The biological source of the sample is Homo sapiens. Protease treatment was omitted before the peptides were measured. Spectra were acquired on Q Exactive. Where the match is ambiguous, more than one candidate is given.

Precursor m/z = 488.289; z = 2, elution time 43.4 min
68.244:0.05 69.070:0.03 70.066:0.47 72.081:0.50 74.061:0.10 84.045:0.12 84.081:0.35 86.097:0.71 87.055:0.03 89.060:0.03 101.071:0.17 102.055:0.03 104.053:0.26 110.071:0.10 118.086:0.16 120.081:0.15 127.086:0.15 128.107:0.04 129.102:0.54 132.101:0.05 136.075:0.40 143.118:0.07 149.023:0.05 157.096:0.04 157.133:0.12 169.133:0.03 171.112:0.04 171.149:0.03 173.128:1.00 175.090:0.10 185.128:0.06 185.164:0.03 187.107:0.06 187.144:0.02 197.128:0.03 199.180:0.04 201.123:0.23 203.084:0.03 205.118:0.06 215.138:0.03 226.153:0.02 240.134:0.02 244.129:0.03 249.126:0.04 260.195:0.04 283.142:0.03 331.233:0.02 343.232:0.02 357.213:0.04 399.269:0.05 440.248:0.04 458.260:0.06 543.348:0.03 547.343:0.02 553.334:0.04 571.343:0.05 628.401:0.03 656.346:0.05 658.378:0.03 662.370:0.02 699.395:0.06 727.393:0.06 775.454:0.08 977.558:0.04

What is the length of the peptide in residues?
Peptide length = 9 residues.

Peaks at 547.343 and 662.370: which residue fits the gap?
The spacing of 115.027 matches aspartate (D), whose residue mass is 115.027.

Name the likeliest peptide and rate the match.
1) TVLDKTLSV 99%

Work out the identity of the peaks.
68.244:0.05[none] 69.070:0.03[none] 70.066:0.47[none] 72.081:0.50[immonium V] 74.061:0.10[a1] 84.045:0.12[none] 84.081:0.35[immonium K-NH3] 86.097:0.71[immonium L/I] 87.055:0.03[none] 89.060:0.03[none] 101.071:0.17[none] 102.055:0.03[none] 104.053:0.26[none] 110.071:0.10[none] 118.086:0.16[y1] 120.081:0.15[none] 127.086:0.15[none] 128.107:0.04[none] 129.102:0.54[none] 132.101:0.05[none] 136.075:0.40[none] 143.118:0.07[none] 149.023:0.05[none] 157.096:0.04[none] 157.133:0.12[none] 169.133:0.03[none] 171.112:0.04[none] 171.149:0.03[none] 173.128:1.00[a2] 175.090:0.10[none] 185.128:0.06[none] 185.164:0.03[none] 187.107:0.06[y2-H2O] 187.144:0.02[internal-TL-CO] 197.128:0.03[internal-TL-H2O] 199.180:0.04[none] 201.123:0.23[b2] 203.084:0.03[none] 205.118:0.06[y2] 215.138:0.03[internal-TL] 226.153:0.02[none] 240.134:0.02[none] 244.129:0.03[internal-DK] 249.126:0.04[none] 260.195:0.04[none] 283.142:0.03[none] 331.233:0.02[none] 343.232:0.02[internal-KTL] 357.213:0.04[internal-LDK] 399.269:0.05[none] 440.248:0.04[none] 458.260:0.06[internal-LDKT] 543.348:0.03[none] 547.343:0.02[y5] 553.334:0.04[none] 571.343:0.05[none] 628.401:0.03[none] 656.346:0.05[none] 658.378:0.03[b6] 662.370:0.02[y6] 699.395:0.06[none] 727.393:0.06[none] 775.454:0.08[y7] 977.558:0.04[none]